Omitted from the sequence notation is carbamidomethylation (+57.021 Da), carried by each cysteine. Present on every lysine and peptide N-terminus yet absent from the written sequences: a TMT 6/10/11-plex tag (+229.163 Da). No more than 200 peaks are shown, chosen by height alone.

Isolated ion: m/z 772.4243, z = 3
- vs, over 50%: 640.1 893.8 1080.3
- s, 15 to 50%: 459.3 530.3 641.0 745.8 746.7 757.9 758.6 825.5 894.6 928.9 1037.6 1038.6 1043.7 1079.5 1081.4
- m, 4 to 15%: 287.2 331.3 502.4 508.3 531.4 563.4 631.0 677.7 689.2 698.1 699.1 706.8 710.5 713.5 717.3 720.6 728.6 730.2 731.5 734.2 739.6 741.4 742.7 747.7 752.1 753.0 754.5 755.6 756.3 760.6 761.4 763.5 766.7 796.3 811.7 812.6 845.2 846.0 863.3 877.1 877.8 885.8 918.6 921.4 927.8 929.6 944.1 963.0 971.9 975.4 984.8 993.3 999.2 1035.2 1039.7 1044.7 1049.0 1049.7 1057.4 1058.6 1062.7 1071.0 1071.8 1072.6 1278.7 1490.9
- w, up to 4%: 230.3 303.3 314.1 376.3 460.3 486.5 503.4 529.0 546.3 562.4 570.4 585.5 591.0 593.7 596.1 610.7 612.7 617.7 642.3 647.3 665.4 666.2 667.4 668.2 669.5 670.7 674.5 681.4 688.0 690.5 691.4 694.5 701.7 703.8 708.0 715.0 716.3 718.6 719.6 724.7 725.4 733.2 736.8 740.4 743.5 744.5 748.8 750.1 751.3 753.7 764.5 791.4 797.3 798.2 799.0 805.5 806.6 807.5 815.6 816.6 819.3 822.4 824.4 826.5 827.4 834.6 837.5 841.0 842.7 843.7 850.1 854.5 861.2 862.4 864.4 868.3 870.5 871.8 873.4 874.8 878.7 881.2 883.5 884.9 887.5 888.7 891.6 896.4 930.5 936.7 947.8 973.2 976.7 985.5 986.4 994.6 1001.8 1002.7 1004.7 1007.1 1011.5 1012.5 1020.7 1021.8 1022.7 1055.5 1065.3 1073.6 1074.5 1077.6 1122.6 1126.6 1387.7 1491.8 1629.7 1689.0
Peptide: TQAPPTPDKVQMTWTR
Probability correct: 0.99
Next best: nothing close
PTMs: only the fixed ones; Share of listed intensity explained: 33%; Backbone bonds with an ion: 10 of 15; Source protein: Solute carrier family 12 member 7 (SLC12A7, Q9Y666); Order not shown by the fragments: P5-T6, P7-D8, Q11-M12, T13-T15
Annotation:
m/z 331.3: b1
m/z 459.3: b2
m/z 460.3: b2 isotope
m/z 502.4: a3
m/z 530.3: b3
m/z 531.4: b3 isotope
m/z 563.4: y4
m/z 640.1: y8(2+)
m/z 698.1: b9(2+)
m/z 745.8: y10(2+)
m/z 766.7: parent-18(3+)
m/z 822.4: y6
m/z 825.5: b6
m/z 826.5: b6 isotope
m/z 845.2: y12(2+)
m/z 893.8: y13(2+)
m/z 918.6: b13-18(2+)
m/z 921.4: y7
m/z 928.9: y14(2+)
m/z 993.3: y15(2+)
m/z 1037.6: b8
m/z 1038.6: b8 isotope
m/z 1071.0: b15(2+)
m/z 1278.7: y8
m/z 1490.9: y10
m/z 1491.8: y10 isotope
m/z 1689.0: y12

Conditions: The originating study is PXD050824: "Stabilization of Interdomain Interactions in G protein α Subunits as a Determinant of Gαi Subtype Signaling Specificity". The analysed material came from Homo sapiens. The digest was prepared with trypsin. Instrument: Orbitrap Fusion, CID. Low-resolution MS/MS; allow 0.5 m/z on fragment masses.